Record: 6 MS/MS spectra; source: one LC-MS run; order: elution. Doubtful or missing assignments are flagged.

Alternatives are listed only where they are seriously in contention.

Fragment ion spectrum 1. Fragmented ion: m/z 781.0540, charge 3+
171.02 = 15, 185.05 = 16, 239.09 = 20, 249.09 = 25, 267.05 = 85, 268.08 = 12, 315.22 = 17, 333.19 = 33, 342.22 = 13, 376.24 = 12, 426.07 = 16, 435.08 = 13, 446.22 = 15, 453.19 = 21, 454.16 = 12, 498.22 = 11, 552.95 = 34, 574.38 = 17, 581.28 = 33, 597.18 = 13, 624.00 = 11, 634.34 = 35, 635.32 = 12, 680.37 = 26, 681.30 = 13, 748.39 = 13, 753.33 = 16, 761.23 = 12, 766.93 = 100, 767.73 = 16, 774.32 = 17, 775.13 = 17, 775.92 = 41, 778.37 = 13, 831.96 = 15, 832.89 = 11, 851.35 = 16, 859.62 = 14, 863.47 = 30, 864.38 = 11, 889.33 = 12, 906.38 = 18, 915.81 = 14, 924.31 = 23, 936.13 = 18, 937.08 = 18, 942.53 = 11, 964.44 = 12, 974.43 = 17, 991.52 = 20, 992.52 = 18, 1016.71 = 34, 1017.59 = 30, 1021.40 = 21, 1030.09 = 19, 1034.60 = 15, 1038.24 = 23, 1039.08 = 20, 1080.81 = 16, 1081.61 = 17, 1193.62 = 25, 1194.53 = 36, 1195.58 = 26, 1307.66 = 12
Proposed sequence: HEWQVNGLDDIKDR(cit)STLGEK (very likely, 90%)
Theoretical neutral mass: 2340.1346 Da
Bonds covered: 13 of 19
Species: Homo sapiens
Marked peaks:
  239.09 a2+
  249.09 b2-H2O+
  267.05 b2+
  333.19 y3+
  446.22 y4+
  453.19 b3+
  574.38 y10++
  581.28 b4+
  634.34 y6+
  635.32 y6+ M+1
  680.37 b5+
  681.30 b5+ M+1
  766.93 b13-H2O++
  774.32 y14++ or y7-NH3+
  775.92 b13++
  851.35 b7+
  906.38 y8+
  936.13 y17-H2O++
  964.44 b8+
  1034.60 y9+
  1038.24 y18++
  1194.53 b10+
  1195.58 b10+ M+1
  1307.66 b11+

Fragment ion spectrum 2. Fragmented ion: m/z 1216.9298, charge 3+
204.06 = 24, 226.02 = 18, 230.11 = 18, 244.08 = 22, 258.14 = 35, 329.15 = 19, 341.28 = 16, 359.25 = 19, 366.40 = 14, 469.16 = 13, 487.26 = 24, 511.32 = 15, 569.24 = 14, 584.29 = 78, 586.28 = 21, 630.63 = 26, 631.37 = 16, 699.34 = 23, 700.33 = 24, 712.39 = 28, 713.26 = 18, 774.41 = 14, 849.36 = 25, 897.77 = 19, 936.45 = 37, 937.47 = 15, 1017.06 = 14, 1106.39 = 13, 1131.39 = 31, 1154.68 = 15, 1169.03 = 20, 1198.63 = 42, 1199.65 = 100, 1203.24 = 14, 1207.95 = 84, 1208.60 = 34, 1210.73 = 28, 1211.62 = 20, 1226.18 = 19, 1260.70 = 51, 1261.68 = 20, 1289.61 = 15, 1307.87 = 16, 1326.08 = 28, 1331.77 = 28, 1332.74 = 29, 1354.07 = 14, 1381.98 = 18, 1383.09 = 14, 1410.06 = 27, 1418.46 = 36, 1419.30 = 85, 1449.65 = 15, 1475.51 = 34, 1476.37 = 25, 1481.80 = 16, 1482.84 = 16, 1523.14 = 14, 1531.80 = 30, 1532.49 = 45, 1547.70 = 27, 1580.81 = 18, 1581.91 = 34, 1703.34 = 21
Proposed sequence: AWTQVLLGQAEDKAEVDMDTDAPQVSHKPGGEPK picked at isotope +1 (likely, 80%); AWTQVLLGQ(deam)AEDKAEVDMDTDAPQVSHKPGGEPK (long shot, 5%)
Species: Homo sapiens
Marked peaks, assuming the first:
  230.11 a2+
  244.08 y2+ or y5++
  258.14 b2+
  359.25 b3+
  487.26 y5+ or b4+
  569.24 b5-NH3+
  584.29 y6+
  586.28 b5+
  699.34 b6+
  712.39 y7+
  774.41 y15++
  849.36 y8+
  897.77 y17++
  936.45 y9+
  937.47 y9+ M+1
  1169.03 y22++
  1210.73 precursor-H2O+++
  1226.18 y23++
  1260.70 y12+
  1261.68 y12+ M+1
  1326.08 y25++
  1331.77 y13+
  1418.46 y27++
  1475.51 y28++
  1531.80 y29++
  1547.70 y15+

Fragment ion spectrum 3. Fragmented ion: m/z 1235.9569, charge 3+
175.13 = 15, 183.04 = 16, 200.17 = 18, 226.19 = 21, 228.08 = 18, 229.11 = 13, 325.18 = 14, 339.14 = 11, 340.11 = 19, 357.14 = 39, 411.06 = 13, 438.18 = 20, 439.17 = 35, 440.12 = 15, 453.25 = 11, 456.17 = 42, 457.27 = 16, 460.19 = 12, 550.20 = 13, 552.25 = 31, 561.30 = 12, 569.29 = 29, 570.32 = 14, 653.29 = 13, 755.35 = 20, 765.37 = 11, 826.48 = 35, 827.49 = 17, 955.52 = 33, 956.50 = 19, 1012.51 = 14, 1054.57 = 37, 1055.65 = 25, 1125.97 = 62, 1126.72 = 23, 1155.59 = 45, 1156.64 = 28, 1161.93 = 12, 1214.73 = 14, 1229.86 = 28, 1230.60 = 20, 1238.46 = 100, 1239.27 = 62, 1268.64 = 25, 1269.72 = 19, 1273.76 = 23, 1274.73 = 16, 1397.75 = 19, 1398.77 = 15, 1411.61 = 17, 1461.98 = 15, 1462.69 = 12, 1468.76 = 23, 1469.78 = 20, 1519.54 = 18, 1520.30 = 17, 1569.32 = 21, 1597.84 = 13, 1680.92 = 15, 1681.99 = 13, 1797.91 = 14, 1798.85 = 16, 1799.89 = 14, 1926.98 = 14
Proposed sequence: QVEVIVDTGAM(ox)APGAPQVQ(deam)AEEAELTVEAGHTATLR (long shot, 35%); QVEVIVDTGAM(ox)APGAPQVQAEEAELTVEAGHTATLR picked at isotope +1 (long shot, 30%); QVEVIVDTGAMAP(ox)GAPQVQ(deam)AEEAELTVEAGHTATLR (long shot, 10%); QVEVIVDTGAM(ox)APGAPQ(deam)VQAEEAELTVEAGHTATLR (long shot, 10%)
Species: Homo sapiens
Marked peaks, assuming the first:
  175.13 y1+
  200.17 a2+
  228.08 b2+
  339.14 b3-H2O+
  340.11 b3-NH3+
  357.14 b3+
  438.18 b4-H2O+
  439.17 b4-NH3+
  456.17 b4+
  457.27 b4+ M+1
  460.19 y4+
  552.25 b5-NH3+
  561.30 y5+
  569.29 b5+
  570.32 b5+ M+1
  755.35 y7+
  765.37 b7-H2O+
  826.48 y8+
  827.49 y8+ M+1
  955.52 y9+
  956.50 y9+ M+1
  1012.51 b10+
  1054.57 y10+
  1055.65 y10+ M+1
  1125.97 y21++
  1155.59 y11+
  1156.64 y11+ M+1
  1161.93 y22++
  1230.60 b12+
  1238.46 y24++
  1268.64 y12+
  1269.72 y12+ M+1
  1397.75 y13+
  1398.77 y13+ M+1
  1411.61 y28++
  1462.69 y29++
  1468.76 y14+
  1469.78 y14+ M+1
  1519.54 y30++
  1569.32 y31++
  1597.84 y15+
  1680.92 b17+
  1681.99 b17+ M+1
  1797.91 y17+
  1798.85 y17+ M+1
  1926.98 y18+

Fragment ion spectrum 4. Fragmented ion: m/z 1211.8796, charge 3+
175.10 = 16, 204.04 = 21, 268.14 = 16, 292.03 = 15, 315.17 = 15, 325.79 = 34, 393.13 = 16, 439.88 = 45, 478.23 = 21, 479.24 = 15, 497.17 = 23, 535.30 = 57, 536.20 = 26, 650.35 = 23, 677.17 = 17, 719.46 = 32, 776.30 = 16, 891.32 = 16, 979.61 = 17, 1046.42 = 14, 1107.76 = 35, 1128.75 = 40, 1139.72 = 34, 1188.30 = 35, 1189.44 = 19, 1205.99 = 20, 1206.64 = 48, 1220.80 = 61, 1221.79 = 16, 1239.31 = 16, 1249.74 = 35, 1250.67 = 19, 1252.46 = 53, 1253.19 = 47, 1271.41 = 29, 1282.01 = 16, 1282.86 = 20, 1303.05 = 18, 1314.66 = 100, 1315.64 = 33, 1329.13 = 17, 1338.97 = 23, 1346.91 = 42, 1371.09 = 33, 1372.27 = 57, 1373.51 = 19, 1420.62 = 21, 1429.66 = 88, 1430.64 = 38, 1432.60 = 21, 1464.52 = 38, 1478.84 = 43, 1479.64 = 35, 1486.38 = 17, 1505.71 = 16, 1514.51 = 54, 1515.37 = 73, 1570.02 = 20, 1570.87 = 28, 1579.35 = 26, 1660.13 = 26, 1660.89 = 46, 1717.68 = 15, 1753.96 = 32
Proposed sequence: KADYQAVDDEIEAN(deam)LEEFDISEDDIDDGFRR (toss-up, 55%)
Marked peaks:
  175.10 y1+
  268.14 y4++
  315.17 b3+
  325.79 y5++
  439.88 y7++
  478.23 y3+ or b4+
  497.17 y8++
  535.30 y4+
  536.20 y4+ M+1
  650.35 y5+
  677.17 b6+
  719.46 y12++
  776.30 b7+
  891.32 b8+
  979.61 y16++
  1128.75 y19++
  1205.99 precursor-H2O+++
  1314.66 y22++
  1372.27 y23++
  1429.66 y24++
  1478.84 y25++
  1505.71 y26-H2O++
  1514.51 y26++
  1660.13 y28++
  1717.68 y29++

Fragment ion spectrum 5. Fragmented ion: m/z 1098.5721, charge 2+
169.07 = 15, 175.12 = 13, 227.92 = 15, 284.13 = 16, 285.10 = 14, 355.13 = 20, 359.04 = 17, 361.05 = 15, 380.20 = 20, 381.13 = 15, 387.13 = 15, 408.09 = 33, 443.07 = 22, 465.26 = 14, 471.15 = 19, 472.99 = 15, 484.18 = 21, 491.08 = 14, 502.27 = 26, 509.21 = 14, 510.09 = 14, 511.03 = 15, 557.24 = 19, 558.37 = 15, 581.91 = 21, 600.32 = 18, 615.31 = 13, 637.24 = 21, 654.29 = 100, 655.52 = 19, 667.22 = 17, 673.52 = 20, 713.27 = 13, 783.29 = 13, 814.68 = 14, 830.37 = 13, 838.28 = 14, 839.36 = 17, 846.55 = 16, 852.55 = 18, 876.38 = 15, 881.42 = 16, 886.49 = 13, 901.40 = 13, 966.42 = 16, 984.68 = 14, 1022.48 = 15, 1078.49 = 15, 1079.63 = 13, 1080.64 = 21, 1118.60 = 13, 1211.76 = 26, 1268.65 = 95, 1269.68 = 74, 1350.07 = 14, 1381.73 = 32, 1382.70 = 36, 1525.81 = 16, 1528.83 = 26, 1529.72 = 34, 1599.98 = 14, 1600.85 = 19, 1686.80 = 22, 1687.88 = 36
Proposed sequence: TPGGPVSAFLGIPFAEPPMGPR picked at isotope +1 (very likely, 90%)
Theoretical neutral mass: 2194.1245 Da
Bonds covered: 10 of 21
Species: Homo sapiens
Marked peaks:
  175.12 y1+
  509.21 b6+
  557.24 y5+
  637.24 y6-NH3+
  654.29 y6+
  667.22 b8+
  783.29 y7+
  966.42 b11-H2O+
  1211.76 y11+
  1268.65 y12+
  1269.68 y12+ M+1
  1381.73 y13+
  1528.83 y14+
  1599.98 y15+
  1686.80 y16+

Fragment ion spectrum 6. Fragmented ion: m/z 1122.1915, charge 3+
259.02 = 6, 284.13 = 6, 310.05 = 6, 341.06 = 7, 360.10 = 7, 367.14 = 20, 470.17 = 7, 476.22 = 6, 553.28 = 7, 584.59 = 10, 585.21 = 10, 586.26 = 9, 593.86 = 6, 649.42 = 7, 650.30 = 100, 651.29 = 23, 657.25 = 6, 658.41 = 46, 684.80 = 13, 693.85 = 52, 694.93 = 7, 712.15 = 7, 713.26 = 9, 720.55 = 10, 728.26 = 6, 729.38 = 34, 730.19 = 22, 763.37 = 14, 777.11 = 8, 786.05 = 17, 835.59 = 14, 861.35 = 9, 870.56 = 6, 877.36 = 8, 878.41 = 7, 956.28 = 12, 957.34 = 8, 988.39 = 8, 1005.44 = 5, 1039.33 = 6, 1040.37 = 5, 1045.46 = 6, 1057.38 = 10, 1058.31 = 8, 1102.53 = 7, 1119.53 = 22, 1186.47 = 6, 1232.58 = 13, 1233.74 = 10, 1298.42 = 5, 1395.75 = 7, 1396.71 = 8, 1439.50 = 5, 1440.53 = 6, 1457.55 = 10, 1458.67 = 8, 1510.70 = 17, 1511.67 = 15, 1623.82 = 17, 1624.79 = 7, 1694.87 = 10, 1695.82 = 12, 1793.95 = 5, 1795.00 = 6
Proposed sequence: QPNC(cam)DDPETEEAALVAIDYINQNLPWGYK picked at isotope +1 (very likely, 90%)
Theoretical neutral mass: 3362.5401 Da
Bonds covered: 20 of 28
Species: Homo sapiens
Marked peaks:
  310.05 y2+
  367.14 y3+
  553.28 y4+
  650.30 y5+
  651.29 y5+ M+1
  658.41 b11++
  693.85 b12++
  712.15 b6-H2O+
  713.26 b6-NH3+
  729.38 b13++
  763.37 y6+
  786.05 b14++
  835.59 b15++
  877.36 y7+
  956.28 b8+
  957.34 b8+ M+1
  988.39 y8-NH3+
  1005.44 y8+
  1039.33 b9-H2O+
  1057.38 b9+
  1058.31 b9+ M+1
  1102.53 y9-NH3+
  1119.53 y9+
  1186.47 b10+
  1232.58 y10+
  1233.74 y10+ M+1
  1298.42 b11-NH3+
  1395.75 y11+
  1439.50 b13-H2O+
  1440.53 b13-NH3+
  1457.55 b13+
  1458.67 b13+ M+1
  1510.70 y12+
  1511.67 y12+ M+1
  1623.82 y13+
  1624.79 y13+ M+1
  1694.87 y14+
  1695.82 y14+ M+1
  1793.95 y15+
  1795.00 y15+ M+1

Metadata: Taxon: Homo sapiens. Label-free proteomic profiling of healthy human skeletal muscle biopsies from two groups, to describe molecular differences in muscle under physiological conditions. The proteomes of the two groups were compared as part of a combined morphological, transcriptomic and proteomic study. Experimental condition: material: skeletal muscle biopsy; clinical group: healthy (no neuromuscular disorder); extract: whole tissue protein lysate, tryptic digest. Proteins were subjected to digestion with trypsin. Note that the data were acquired on Orbitrap Fusion Lumos with HCD fragmentation. The fragment scans are low resolution (about ±0.5 m/z).